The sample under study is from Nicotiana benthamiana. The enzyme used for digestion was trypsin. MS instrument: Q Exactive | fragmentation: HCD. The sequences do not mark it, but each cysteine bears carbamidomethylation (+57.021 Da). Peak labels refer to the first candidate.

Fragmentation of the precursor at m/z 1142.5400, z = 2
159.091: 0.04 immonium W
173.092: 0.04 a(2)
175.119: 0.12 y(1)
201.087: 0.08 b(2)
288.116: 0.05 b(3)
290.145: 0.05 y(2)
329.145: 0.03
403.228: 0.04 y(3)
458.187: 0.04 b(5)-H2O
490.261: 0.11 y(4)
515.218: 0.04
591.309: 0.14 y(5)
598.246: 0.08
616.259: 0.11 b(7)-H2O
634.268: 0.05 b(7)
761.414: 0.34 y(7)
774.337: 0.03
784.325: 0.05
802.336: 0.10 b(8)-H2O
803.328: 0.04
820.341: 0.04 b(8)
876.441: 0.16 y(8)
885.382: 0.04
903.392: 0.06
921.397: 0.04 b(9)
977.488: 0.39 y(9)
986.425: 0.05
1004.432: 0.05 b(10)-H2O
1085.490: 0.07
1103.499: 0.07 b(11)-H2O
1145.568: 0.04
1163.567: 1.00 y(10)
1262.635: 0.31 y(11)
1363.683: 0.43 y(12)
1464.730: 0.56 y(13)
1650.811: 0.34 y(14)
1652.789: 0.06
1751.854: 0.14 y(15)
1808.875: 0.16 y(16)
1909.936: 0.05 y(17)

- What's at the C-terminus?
  That is arginine (R).

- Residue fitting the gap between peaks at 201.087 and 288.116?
  Between the peaks lies a gap of 87.029, matching serine (S), for which the residue mass is 87.032.

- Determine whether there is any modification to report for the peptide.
  No modifications to list.

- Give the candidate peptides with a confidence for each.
  - AESSTGTWTTVWTDGLTSLDR (prob. 99%)